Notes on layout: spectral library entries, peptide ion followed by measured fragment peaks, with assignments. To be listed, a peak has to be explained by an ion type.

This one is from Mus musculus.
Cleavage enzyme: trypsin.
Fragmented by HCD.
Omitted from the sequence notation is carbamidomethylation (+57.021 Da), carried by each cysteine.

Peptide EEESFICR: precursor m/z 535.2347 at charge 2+
'84.045','0.089' (immonium E-H2O)
'86.097','1.000' (immonium L/I)
'102.055','0.175' (a1)
'112.087','0.109' (immonium R-NH3)
'120.081','0.147' (immonium F)
'175.119','0.711' (y1)
'231.096','0.098' (a2)
'241.081','0.183' (b2-H2O)
'259.092','0.051' (b2)
'318.124','0.051' (y2-NH3)
'335.149','0.172' (y2)
'448.234','0.158' (y3)
'595.300','0.119' (y4)
'682.338','0.132' (y5)
'811.369','0.048' (y6)
How sure: almost certain

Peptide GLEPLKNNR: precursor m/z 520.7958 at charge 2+
'84.045','0.136' (immonium E-H2O)
'84.081','0.299' (immonium K-NH3)
'86.097','0.456' (immonium L/I)
'102.055','0.315' (immonium E)
'112.087','0.091' (immonium R-NH3)
'143.118','0.838' (a2)
'171.113','0.732' (b2)
'175.119','0.374' (y1)
'371.222','1.000' (y6^2)
'403.207','0.172' (y3)
'426.737','0.514' (y7-H2O^2)
'435.742','0.090' (y7^2)
'531.300','0.285' (y4)
'644.380','0.100' (y5)
'741.436','0.616' (y6)
How sure: almost certain

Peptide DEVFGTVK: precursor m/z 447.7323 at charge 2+
'72.081','0.331' (immonium V)
'74.060','0.092' (immonium T)
'84.045','0.101' (immonium E-H2O)
'84.081','0.232' (immonium K-NH3)
'88.040','0.134' (a1)
'102.055','0.157' (immonium E)
'120.081','0.466' (immonium F)
'129.102','0.388' (y1-H2O)
'130.086','0.171' (y1-NH3)
'147.113','0.362' (y1)
'217.082','1.000' (a2)
'245.077','0.892' (b2)
'246.181','0.162' (y2)
'288.135','0.083' (int FGT-H2O)
'304.164','0.059' (int VFG)
'306.145','0.102' (int FGT)
'404.251','0.203' (y4)
'551.319','0.278' (y5)
'650.390','0.260' (y6)
How sure: almost certain